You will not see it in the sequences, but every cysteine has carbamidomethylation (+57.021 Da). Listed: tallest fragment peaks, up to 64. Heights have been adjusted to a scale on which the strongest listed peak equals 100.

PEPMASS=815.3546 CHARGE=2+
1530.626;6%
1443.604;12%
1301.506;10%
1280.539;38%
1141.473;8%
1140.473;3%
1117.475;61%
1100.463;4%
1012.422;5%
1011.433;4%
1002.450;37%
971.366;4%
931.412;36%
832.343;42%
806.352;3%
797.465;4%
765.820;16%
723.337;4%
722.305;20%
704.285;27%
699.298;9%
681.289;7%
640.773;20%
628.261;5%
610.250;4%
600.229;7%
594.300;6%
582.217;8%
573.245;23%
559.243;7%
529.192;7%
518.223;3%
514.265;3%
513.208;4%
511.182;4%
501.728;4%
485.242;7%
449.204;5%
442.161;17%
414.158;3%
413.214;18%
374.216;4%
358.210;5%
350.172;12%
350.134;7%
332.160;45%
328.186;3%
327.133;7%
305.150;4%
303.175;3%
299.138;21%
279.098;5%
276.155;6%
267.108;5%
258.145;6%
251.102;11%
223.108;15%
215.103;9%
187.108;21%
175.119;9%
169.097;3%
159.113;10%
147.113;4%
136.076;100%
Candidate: VSYYDAVQMCHEK
Posterior probability: 99%
Monoisotopic mass: 1628.6963 Da | Error: -1.0 ppm | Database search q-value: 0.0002 | Source protein: C-type lectin domain-containing protein (PSYICH_LOCUS13351, A0A9P0D7W0) | Location: 46-58 | Taxon: Psylliodes chrysocephalus | Precursor neutral mass: 1628.695 Da | Order taken from the database: none
Annotated peaks:
1530.626;6% [y12]
1443.604;12% [y11]
1301.506;10% [?]
1280.539;38% [y10]
1141.473;8% [?]
1140.473;3% [?]
1117.475;61% [y9]
1100.463;4% [?]
1012.422;5% [?]
1011.433;4% [?]
1002.450;37% [y8]
971.366;4% [?]
931.412;36% [y7]
832.343;42% [y6]
806.352;3% [precursor-H2O(2+)]
797.465;4% [?]
765.820;16% [y12(2+)]
723.337;4% [?]
722.305;20% [y11(2+)]
704.285;27% [y5]
699.298;9% [b6]
681.289;7% [b6-H2O]
640.773;20% [y10(2+)]
628.261;5% [b5]
610.250;4% [b5-H2O]
600.229;7% [?]
594.300;6% [?]
582.217;8% [?]
573.245;23% [y4]
559.243;7% [y9(2+)]
529.192;7% [int(SYYD)]
518.223;3% [?]
514.265;3% [?]
513.208;4% [?]
511.182;4% [?]
501.728;4% [y8(2+)]
485.242;7% [?]
449.204;5% [int(YDAV)]
442.161;17% [int(YYD)]
414.158;3% [?]
413.214;18% [y3]
374.216;4% [?]
358.210;5% [?]
350.172;12% [b3]
350.134;7% [int(YDA)]
332.160;45% [b3-H2O]
328.186;3% [?]
327.133;7% [int(YY)]
305.150;4% [?]
303.175;3% [?]
299.138;21% [int(YY-CO)]
279.098;5% [int(YD)]
276.155;6% [y2]
267.108;5% [int(HE)]
258.145;6% [y2-H2O]
251.102;11% [int(SY)]
223.108;15% [int(SY-CO)]
215.103;9% [?]
187.108;21% [b2]
175.119;9% [?]
169.097;3% [b2-H2O]
159.113;10% [a2]
147.113;4% [y1]
136.076;100% [Y immonium]

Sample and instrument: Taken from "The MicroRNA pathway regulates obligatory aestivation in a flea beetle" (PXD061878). Species: Psylliodes chrysocephalus. The protease here was trypsin. Mass spectrometer: Q Exactive. Fragmentation method: HCD.